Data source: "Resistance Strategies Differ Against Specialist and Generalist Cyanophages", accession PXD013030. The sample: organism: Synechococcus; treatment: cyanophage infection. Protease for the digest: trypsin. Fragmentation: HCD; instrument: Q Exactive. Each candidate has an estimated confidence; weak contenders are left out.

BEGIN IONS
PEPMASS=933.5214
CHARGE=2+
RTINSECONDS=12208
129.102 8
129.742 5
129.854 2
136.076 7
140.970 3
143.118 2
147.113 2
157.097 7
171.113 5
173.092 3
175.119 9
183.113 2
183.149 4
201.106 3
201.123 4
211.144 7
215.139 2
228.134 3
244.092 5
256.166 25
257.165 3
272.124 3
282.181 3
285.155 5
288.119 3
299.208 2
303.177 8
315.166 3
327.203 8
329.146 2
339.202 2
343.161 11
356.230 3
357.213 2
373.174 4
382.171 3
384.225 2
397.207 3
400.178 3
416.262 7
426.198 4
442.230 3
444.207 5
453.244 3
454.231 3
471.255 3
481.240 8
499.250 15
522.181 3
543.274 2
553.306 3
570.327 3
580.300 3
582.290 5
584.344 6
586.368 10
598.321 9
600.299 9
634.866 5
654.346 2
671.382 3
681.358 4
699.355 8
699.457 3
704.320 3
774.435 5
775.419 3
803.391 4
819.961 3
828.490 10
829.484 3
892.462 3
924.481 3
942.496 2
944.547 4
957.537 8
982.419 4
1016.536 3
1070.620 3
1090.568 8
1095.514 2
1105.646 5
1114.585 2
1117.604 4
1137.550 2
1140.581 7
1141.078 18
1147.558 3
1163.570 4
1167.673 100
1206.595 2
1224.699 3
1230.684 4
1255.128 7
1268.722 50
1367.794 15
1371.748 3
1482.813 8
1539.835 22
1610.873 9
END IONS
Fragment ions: a2 = 129.102 | b2 = 157.097 | y1 = 175.119 | int. VAG = 228.134 | int. AGD = 244.092 | b3 = 256.166 | a4 = 299.208 | y2 = 303.177 | b4 = 327.203 | int. VAGD = 343.161 | a5 = 356.230 | b5 = 384.225 | y3 = 416.262 | a6 = 471.255 | b6-H2O = 481.240 | b6 = 499.250 | y11 = 1367.794 | y12 = 1482.813 | y13 = 1539.835 | y14 = 1610.873
Putative IDs:
* GVVAGDRPQRLAETLQR	almost certain
Mods: none
Formula: C78H136N28O25
Mass error: +2.7 ppm
Matched intensity: 28%